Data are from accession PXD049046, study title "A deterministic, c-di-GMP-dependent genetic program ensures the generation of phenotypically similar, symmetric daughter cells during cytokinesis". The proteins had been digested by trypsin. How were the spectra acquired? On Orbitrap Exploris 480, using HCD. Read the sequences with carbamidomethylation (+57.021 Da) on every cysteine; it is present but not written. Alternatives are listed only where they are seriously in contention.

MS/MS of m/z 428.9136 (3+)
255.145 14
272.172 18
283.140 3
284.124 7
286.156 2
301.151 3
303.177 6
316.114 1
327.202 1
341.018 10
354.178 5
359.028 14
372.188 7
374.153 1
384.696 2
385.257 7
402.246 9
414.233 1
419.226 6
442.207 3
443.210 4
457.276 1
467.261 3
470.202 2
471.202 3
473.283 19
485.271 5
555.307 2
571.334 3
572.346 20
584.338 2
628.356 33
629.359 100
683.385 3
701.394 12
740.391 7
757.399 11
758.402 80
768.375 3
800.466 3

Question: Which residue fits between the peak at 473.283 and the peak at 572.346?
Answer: With a residue mass of 99.068, valine (V) matches the gap of 99.063.

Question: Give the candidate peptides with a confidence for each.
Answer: SAAAALVEVAVQR - 99%

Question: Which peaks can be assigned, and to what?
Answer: 283.140 b4-H2O | 301.151 b4 | 303.177 y2 | 327.202 internal AAAL | 354.178 b5-H2O | 372.188 b5 | 402.246 y3 | 457.276 y8++ | 467.261 b6-H2O | 473.283 y4 | 485.271 b6 | 572.346 y5 | 584.338 b7 | 683.385 y6-H2O | 701.394 y6 | 800.466 y7